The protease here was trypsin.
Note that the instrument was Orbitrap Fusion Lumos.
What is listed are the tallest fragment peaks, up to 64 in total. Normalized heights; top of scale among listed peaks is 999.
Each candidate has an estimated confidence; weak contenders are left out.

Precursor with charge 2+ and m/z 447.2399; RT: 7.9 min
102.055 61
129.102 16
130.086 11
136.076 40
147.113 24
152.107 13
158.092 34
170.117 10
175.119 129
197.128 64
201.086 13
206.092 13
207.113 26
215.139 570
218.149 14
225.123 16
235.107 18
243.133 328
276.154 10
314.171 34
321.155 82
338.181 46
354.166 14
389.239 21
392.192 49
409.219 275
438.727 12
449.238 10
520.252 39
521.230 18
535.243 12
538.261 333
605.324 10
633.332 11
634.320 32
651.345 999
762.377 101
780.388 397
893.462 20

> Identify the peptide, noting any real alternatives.
LELEAYR
Certainty: confident
Close rivals: none found

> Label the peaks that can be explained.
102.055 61 E immonium
129.102 16 ?
130.086 11 ?
136.076 40 Y immonium
147.113 24 ?
152.107 13 ?
158.092 34 y1-NH3
170.117 10 ?
175.119 129 y1
197.128 64 ?
201.086 13 EA internal
206.092 13 ?
207.113 26 AY-CO internal
215.139 570 a2
218.149 14 ?
225.123 16 b2-H2O
235.107 18 AY internal
243.133 328 b2
276.154 10 ?
314.171 34 LEA internal
321.155 82 y2-NH3
338.181 46 y2
354.166 14 ?
389.239 21 ?
392.192 49 y3-NH3
409.219 275 y3
438.727 12 precursor-NH3^2
449.238 10 ?
520.252 39 y4-H2O
521.230 18 y4-NH3
535.243 12 ?
538.261 333 y4
605.324 10 ?
633.332 11 y5-H2O
634.320 32 y5-NH3
651.345 999 y5
762.377 101 y6-H2O
780.388 397 y6
893.462 20 ?

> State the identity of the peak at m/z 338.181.
It is y2 at m/z 338.181: the last 2 residues (YR), charge 1+.

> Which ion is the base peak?
The peak at m/z 651.345 belongs to y5, i.e. the last 5 residues (LEAYR), charge 1+.